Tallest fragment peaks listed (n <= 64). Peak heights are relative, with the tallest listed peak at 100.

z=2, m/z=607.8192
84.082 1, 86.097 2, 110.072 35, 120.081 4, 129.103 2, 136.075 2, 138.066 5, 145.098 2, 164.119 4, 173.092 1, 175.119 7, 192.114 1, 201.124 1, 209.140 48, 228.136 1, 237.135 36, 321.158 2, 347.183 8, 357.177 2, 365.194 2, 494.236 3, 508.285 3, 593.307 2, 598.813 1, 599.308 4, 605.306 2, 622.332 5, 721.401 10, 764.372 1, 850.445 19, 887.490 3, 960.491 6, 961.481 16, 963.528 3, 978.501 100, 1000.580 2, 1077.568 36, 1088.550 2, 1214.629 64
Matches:
- HVQEVNGLYR - 0.99
Mods: none | Theoretical neutral mass: 1213.6204 Da | Error: +2.9 ppm | From protein: Sphingomyelin phosphodiesterase 2 (SMPD2, O60906) | Position in protein: 375-384 | Measured neutral mass: 1213.624 Da
Peak identities: 86.10 Imm-L/I | 110.07 Imm-H | 136.08 Imm-Y | 175.12 y1 | 209.14 a2 | 228.14 internal VQ | 237.14 b2 | 321.16 y2-NH3 | 347.18 b3-H2O | 357.18 internal VQE | 365.19 b3 | 494.24 b4 | 508.29 y4 | 593.31 b5 | 598.81 parent-H2O++ | 599.31 parent-NH3++ | 605.31 y5-NH3 | 622.33 y5 | 721.40 y6 | 764.37 b7 | 850.45 y7 | 960.49 y8-H2O | 961.48 y8-NH3 | 978.50 y8 | 1077.57 y9 | 1214.63 parent

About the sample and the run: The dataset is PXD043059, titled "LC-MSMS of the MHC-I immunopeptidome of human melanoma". The sample was taken from Homo sapiens. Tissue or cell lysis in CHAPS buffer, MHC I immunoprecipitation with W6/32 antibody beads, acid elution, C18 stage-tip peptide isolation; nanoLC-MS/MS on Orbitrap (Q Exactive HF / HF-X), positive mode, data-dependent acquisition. Conditions of this sample: extract: MHC class I immunoprecipitated peptides. Protease: none.